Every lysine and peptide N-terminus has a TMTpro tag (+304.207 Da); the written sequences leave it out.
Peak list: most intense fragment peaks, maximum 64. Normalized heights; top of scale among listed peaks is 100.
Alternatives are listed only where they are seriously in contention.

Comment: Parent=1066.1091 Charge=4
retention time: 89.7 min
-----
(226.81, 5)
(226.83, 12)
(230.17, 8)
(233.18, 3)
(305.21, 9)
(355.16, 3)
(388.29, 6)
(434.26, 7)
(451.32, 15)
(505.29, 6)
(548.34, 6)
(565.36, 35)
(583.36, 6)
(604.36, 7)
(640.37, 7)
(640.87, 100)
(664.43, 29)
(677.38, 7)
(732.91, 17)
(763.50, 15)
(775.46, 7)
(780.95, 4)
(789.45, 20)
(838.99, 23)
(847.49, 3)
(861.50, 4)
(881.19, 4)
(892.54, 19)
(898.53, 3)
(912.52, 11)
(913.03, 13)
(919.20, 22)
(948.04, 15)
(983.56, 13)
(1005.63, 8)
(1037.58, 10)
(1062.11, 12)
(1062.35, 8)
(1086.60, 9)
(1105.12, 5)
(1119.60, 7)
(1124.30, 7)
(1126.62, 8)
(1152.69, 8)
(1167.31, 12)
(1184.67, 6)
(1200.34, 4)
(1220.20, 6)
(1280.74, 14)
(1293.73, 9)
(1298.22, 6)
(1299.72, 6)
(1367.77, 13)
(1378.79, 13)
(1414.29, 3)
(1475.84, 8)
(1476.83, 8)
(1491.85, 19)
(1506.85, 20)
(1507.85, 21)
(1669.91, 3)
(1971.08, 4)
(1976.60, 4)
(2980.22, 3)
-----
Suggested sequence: EAVEKDPSIVFAAIEKDPEQFIEVVNK, probability 0.65; alternatively EAVEKDPSIVFAAIEKDPQEFIEVVNK, probability 0.30
Observed mass: 4260.407 Da
Peak annotations (first sequence): 305.21: intact tag, 355.16: internal PEQ, 434.26: b_1, 451.32: y_1, 505.29: b_2, 548.34: y_2-NH3, 565.36: y_2, 583.36: b_5++, 604.36: b_3, 640.87: b_6++, 664.43: y_3, 677.38: internal EKD, 732.91: b_8++, 763.50: y_4, 789.45: b_9++, 838.99: b_10++, 892.54: y_5, 912.52: b_11++, 913.03: b_11++ isotope, 919.20: b_17+++, 948.04: b_12++, 983.56: b_13++, 1005.63: y_6, 1152.69: y_7, 1280.74: b_6, 1506.85: y_10, 1507.85: y_10 isotope

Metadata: The analysed material came from Bdellovibrio bacteriovorus HD100. Recorded for this sample: strain: HD100 and K-12 MG1655; material: cell pellet; genotype: wild type; medium: Ca/HEPES buffer. Proteins were cut into peptides with trypsin. The data come from Orbitrap Fusion Lumos.